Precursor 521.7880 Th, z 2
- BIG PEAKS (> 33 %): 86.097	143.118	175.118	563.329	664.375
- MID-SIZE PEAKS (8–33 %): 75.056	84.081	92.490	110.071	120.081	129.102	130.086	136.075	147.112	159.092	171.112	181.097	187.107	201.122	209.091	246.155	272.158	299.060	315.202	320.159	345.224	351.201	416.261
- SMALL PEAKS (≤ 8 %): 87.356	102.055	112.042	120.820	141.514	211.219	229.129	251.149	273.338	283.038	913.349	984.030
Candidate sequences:
1. (pyro)-QPGITFAVAR: almost certain
Modifications: cyclisation to pyroglutamate on the N-terminus
Molecular formula: C48H75N13O13
Precursor error: +0.7 ppm
Cleavages seen: 7 of 9
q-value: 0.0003
Measured neutral mass: 1041.561 Da
Stretches of unproven order: Q1-P2, G3-I4
Interpreted peaks: 175.118 y_1; 246.155 y_2; 345.224 y_3; 416.261 y_4; 563.329 y_5; 664.375 y_6; 209.091 b_2; 229.129 y_2-NH3; 181.097 a_2; 143.118 int GI-CO; 171.112 int GI; 272.158 int GIT; 320.159 int TFA; 86.097 imm L/I; 120.081 imm F

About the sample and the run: The sample analysed here came from Sparus aurata. The digesting enzyme was trypsin. These spectra were measured on Q Exactive.